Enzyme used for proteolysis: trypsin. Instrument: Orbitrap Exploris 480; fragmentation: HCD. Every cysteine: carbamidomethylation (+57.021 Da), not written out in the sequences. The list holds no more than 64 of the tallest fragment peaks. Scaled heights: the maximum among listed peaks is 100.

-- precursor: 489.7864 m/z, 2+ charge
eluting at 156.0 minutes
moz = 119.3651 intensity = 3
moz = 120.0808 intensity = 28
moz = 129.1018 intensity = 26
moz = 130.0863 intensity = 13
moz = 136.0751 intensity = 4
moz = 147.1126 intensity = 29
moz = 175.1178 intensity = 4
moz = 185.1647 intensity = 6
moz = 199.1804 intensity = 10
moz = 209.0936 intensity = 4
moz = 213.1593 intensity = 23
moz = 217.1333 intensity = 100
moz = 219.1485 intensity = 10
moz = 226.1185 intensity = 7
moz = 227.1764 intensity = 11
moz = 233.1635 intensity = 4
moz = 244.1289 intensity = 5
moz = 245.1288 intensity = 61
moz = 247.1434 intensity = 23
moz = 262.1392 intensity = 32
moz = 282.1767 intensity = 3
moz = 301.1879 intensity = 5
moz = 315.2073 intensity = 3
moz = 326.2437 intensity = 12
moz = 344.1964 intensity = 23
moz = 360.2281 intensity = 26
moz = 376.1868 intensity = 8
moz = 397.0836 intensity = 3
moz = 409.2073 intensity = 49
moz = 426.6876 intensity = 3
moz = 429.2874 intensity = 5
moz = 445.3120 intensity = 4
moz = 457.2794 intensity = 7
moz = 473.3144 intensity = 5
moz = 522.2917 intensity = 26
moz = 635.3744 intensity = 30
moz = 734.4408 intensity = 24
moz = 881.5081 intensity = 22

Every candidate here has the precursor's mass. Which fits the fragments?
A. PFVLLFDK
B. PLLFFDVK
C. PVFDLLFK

A, namely PFVLLFDK. Matching b and y ions: 10 for A, 2 for B and 4 for C.

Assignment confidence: 0.99
Fragment assignments:
  120.0808 F immonium
  129.1018 y1-H2O
  130.0863 y1-NH3
  147.1126 y1
  185.1647 int(VL-CO)
  199.1804 int(LL-CO)
  213.1593 int(VL)
  217.1333 a2
  219.1485 int(FV-CO)
  227.1764 int(LL)
  244.1289 y2-H2O
  245.1288 b2
  247.1434 int(FV)
  262.1392 y2
  326.2437 int(VLL)
  344.1964 b3
  360.2281 int(FVL)
  376.1868 int(LFD)
  409.2073 y3
  429.2874 a4
  457.2794 b4
  473.3144 int(FVLL)
  522.2917 y4
  635.3744 y5
  734.4408 y6
  881.5081 y7